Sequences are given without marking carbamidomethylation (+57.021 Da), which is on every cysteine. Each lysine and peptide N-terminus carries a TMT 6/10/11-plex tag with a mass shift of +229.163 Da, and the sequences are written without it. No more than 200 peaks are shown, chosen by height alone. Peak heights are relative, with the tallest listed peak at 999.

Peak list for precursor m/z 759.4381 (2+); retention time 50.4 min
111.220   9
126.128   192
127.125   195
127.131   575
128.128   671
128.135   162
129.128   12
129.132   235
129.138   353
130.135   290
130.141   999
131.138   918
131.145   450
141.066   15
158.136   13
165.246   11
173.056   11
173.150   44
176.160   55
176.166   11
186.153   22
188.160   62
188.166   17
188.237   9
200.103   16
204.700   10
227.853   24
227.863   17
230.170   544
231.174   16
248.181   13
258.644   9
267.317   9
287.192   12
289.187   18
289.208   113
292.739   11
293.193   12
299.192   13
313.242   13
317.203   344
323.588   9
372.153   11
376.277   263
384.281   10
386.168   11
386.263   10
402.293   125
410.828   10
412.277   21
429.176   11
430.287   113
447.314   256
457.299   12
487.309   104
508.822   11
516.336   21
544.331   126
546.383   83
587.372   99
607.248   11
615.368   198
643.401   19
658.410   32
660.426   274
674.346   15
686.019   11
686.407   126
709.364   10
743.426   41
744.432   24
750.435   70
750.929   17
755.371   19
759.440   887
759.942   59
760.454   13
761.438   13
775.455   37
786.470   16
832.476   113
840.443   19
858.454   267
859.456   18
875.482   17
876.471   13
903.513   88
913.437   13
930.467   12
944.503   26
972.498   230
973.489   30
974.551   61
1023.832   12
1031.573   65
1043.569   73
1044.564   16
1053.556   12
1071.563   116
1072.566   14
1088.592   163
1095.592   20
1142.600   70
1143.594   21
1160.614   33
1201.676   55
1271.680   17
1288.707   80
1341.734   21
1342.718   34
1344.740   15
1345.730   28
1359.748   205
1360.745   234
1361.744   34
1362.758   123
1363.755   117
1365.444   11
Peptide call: SIGGAAGDNVAK [0.99]
PTMs: only the fixed ones; Elemental formula: C59[13C]8H114N16[15N]2O21; Precursor error: +0.1 ppm; Backbone bonds with an ion: 11 of 11; Source protein: GM14617p (Mccc1, Q9V9T5); Location: 673-684
Assigned peaks: 126.128 tag reporter, 127.125 tag reporter, 127.131 tag reporter, 128.128 tag reporter, 128.135 tag reporter, 129.128 tag reporter, 129.132 tag reporter, 129.138 tag reporter, 130.135 tag reporter, 130.141 tag reporter, 131.138 tag reporter, 131.145 tag reporter, 173.056 int. GD, 200.103 int. GAA, 230.170 tag ion, 231.174 tag ion 13C, 289.208 a1, 317.203 b1, 376.277 y1, 386.168 int. GDNV, 402.293 a2, 412.277 b2-H2O, 430.287 b2, 447.314 y2, 487.309 b3, 516.336 a4, 544.331 b4, 546.383 y3, 587.372 a5, 615.368 b5, 643.401 y4-NH3, 658.410 a6, 660.426 y4, 686.407 b6, 743.426 b7, 744.432 b7 13C, 750.435 p-H2O^2+, 759.440 p^2+, 759.942 p^2+ 13C, 775.455 y5, 832.476 y6, 840.443 b8-H2O, 858.454 b8, 859.456 b8 13C, 903.513 y7, 944.503 a9, 972.498 b9, 974.551 y8, 1031.573 y9, 1043.569 a10, 1044.564 a10 13C, 1053.556 b10-H2O, 1071.563 b10, 1072.566 b10 13C, 1088.592 y10, 1142.600 b11, 1143.594 b11 13C, 1201.676 y11

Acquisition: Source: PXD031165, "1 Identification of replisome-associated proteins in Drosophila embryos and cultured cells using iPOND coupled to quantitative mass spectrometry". The sample was taken from Drosophila melanogaster. Experimental condition: extract: iPOND streptavidin pull-down of EdU-labelled nascent chromatin; multiplexed conditions: EdU pulse and thymidine chase replicates. Cleavage enzyme: trypsin. The fragmentation method was HCD.